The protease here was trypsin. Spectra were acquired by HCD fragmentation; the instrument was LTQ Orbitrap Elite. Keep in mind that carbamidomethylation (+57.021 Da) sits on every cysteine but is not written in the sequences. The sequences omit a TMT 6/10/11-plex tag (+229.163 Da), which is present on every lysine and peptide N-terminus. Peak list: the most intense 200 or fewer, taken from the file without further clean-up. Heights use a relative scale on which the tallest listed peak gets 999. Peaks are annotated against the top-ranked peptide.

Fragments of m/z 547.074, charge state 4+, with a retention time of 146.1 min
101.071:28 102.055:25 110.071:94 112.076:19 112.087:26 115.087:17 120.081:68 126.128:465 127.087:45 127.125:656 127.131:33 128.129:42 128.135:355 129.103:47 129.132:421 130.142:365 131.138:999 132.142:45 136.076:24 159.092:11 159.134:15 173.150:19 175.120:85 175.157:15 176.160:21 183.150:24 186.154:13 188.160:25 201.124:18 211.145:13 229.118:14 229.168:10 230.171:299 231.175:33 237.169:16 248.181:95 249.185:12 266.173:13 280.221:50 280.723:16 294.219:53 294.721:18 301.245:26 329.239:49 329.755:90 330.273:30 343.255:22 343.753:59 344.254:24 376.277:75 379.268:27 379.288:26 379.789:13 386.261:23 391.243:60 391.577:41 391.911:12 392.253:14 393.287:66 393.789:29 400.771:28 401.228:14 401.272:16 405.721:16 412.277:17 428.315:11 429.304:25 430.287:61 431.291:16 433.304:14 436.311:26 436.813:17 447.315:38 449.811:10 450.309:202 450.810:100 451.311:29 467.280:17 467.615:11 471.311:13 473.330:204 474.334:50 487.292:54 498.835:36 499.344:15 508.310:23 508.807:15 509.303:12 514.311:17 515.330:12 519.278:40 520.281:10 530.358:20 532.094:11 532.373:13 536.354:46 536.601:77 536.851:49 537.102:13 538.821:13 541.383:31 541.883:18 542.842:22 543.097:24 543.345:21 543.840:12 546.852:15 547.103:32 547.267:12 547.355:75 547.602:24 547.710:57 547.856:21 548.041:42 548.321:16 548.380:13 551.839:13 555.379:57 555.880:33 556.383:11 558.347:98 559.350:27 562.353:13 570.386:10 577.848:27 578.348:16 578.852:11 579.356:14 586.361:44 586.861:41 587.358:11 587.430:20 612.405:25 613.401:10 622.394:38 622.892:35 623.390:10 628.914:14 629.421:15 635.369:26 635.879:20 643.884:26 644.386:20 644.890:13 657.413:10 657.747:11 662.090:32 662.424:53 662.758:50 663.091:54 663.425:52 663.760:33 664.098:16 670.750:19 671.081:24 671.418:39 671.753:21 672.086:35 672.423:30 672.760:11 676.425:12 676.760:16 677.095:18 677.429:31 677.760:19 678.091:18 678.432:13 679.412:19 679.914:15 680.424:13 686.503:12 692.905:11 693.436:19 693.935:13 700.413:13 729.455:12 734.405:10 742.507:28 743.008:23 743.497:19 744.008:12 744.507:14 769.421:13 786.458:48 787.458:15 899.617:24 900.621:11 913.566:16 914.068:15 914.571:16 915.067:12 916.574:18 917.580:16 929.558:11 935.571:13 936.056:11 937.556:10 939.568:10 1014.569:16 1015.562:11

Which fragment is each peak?
175.120 y1 +R | 266.173 y4++ +LSR | 586.361 y8++ | 391.243 y8+++ | 700.413 y10++ +LD | 467.280 y10+++ | 329.239 b1 +V | 430.287 b2 +T | 558.347 b3 +Q | 786.458 b5 +LD | 1014.569 b7 +LD | 401.228 y3-NH3 | 514.311 y4-NH3 | 577.848 y8-NH3++ | 412.277 b2-H2O | 301.245 a1 | 101.071 imm. Q | 102.055 imm. E | 112.087 imm. R-NH3 | 230.171 whole tag | 126.128 reporter ion | 127.125 reporter ion | 127.131 reporter ion | 128.129 reporter ion | 128.135 reporter ion | 129.132 reporter ion | 130.142 reporter ion | 131.138 reporter ion | 132.142 reporter ion M+1 | 231.175 whole tag M+1 | 391.577 y8+++ M+1 | 391.911 y8+++ M+2 | 431.291 b2 M+1 | 467.615 y10+++ M+1 | 559.350 b3 M+1 | 578.348 y8-NH3++ M+1 | 578.852 y8-NH3++ M+2 | 579.356 y8-NH3++ M+3 | 586.861 y8++ M+1 | 587.358 y8++ M+2 | 787.458 b5 M+1

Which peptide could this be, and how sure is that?
VTQLDLDGPKELSRR
Certainty: very strong, 99%

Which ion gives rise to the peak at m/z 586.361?
m/z 586.361 represents y8++, namely the last 8 residues (GPKELSRR), charge 2+.